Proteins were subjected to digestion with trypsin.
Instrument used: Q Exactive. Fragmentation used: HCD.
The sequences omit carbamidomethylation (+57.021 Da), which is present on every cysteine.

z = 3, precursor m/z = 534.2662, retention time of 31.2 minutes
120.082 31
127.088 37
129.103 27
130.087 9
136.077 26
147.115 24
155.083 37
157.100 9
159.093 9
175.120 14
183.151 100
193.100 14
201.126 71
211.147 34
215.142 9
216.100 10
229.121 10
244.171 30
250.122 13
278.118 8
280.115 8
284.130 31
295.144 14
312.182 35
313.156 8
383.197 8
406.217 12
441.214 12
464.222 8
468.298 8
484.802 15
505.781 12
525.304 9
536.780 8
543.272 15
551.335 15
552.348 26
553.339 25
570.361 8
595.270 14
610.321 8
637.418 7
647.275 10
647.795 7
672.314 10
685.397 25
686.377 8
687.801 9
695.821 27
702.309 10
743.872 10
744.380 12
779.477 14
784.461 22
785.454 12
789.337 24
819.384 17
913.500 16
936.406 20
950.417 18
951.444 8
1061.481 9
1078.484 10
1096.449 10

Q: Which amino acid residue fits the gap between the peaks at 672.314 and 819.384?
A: The observed gap, 147.070, agrees with the residue mass of phenylalanine (F), 147.068.

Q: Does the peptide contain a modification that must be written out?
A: None to report.

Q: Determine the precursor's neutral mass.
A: Neutral mass: 1599.777 Da; formula: (m/z − 1.00728) × 3.

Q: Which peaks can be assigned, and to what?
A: y1 +K at 147.115; y3 +MQ at 406.217; y4 +H at 543.272; y5 +E at 672.314; y6 +F at 819.384; y7 +M at 950.417; y8 +Q at 1078.484; y11²⁺ +PSQ at 695.821; b2 +PL at 211.147; y1-H2O at 129.103; y1-NH3 at 130.087; y9-NH3²⁺ at 595.270; a2 at 183.151; internal-PSQQ at 441.214; F immonium at 120.082

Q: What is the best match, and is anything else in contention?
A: PLPSQQMFEHMQK (0.99)

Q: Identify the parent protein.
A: Protein disulfide-isomerase TMX3 (TMX3, Q96JJ7), residues 136 to 148.

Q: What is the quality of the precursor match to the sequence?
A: With a calculated m/z of 534.2585, the error comes to +14.4 ppm.

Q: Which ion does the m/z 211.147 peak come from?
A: m/z 211.147 corresponds to b2, i.e. the first 2 residues (PL), charge 1+.

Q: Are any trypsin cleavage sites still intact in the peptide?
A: None present.